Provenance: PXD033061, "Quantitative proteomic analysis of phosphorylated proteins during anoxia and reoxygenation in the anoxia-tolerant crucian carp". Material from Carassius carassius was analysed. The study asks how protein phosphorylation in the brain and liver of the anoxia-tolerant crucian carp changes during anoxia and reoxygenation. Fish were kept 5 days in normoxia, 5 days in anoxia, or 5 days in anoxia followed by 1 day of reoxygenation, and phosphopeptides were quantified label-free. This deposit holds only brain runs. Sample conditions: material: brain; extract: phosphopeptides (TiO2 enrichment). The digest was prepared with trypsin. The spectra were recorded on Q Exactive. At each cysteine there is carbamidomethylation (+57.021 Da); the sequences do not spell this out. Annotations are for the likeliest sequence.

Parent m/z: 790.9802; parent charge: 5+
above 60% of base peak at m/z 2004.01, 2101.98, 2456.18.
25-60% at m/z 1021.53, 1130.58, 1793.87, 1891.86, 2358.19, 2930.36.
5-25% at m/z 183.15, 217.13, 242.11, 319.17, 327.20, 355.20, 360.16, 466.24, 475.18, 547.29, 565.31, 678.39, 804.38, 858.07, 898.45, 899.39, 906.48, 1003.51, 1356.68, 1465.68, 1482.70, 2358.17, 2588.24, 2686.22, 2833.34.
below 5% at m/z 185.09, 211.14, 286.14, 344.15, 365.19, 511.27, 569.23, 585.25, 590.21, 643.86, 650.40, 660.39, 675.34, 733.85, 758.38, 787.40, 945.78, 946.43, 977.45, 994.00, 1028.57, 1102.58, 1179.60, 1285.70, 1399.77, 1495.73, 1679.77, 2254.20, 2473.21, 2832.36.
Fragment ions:
ion	m/z
y18-98	2004.01
y18	2101.98
y22	2456.18
y16	1891.86
y22-98	2358.19
b9	1021.53
y32^2+	1793.87
y10	1130.58
y26	2930.36
int DDPF	475.18
b6	678.39
y24	2686.22
y12	1356.68
y3	319.17
b5	565.31
int PTK	327.20
int DPF	360.16
int PSGL	355.20
int LP-28	183.15
b4	466.24
y24-98	2588.24
b9-18	1003.51
int PSG	242.11
y26^2+	1465.68
y7	804.38
y6	675.34
a6	650.40
y26^3+	977.45
int LP	211.14
y22-98^2+	1179.60
y23-98	2473.21
b3	365.19
int LDD	344.15
int PS	185.09
b6-18	660.39
y26-98	2832.36
y16^2+	946.43
b9^2+	511.27
Peptide: INHTVILDDPFDDPSGLPIPDRS(ph)PEPTKEQLDSGR (0.99)
Elemental formula: C168H265N46O62P; Monoisotopic mass: 3949.8735 Da; Bond coverage: 14 of 34; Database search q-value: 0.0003; Protein match: Peptidyl-prolyl cis-trans isomerase (ppil4, A0A6P6LZ20); Position in protein: 156-190; Precursor neutral mass: 3949.865 Da; Stretches of unproven order: I1-H3, L7-D9, P10-F11, P14-L17, P18-I19, P20-S23, P24-E25, P26-K28, Q30-D32, S33-R35